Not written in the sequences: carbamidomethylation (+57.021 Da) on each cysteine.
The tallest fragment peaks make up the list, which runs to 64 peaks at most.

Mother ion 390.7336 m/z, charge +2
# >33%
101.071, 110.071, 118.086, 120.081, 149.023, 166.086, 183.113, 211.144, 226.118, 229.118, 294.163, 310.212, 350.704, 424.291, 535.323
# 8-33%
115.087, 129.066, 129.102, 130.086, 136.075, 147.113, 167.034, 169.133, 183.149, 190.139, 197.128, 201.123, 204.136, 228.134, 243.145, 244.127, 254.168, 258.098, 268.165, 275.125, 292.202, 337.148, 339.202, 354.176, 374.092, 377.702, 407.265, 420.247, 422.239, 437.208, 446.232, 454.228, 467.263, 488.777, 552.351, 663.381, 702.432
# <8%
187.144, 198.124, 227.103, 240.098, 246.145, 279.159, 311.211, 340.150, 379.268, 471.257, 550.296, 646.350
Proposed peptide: IPVPQQV (prob. 0.90)
Modified residues: none | Share of listed intensity explained: 34% | Taxon: Homo sapiens | Neutral mass: 779.453 Da | Specificity: one end was not made by the enzyme | Order not shown by the fragments: I1-P2
Ion assignments: 118.086 = y1; 246.145 = y2; 471.257 = y4; 211.144 = b2; 310.212 = b3; 407.265 = b4; 535.323 = b5; 663.381 = b6; 228.134 = y2-H2O; 229.118 = y2-NH3; 454.228 = y4-NH3; 292.202 = b3-H2O; 646.350 = b6-NH3; 183.149 = a2; 379.268 = a4; 354.176 = int(PQQ); 422.239 = int(PVPQ); 550.296 = int(PVPQQ); 101.071 = immonium Q

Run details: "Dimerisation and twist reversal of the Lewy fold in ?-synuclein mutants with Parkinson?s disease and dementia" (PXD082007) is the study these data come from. The origin of the sample is Homo sapiens. The sample: material: brain; extract: sarkosyl-insoluble fraction; method: label-free LC-MS/MS, Q Exactive Plus. The proteins underwent trypsin digestion. The peptide ions were fragmented by HCD.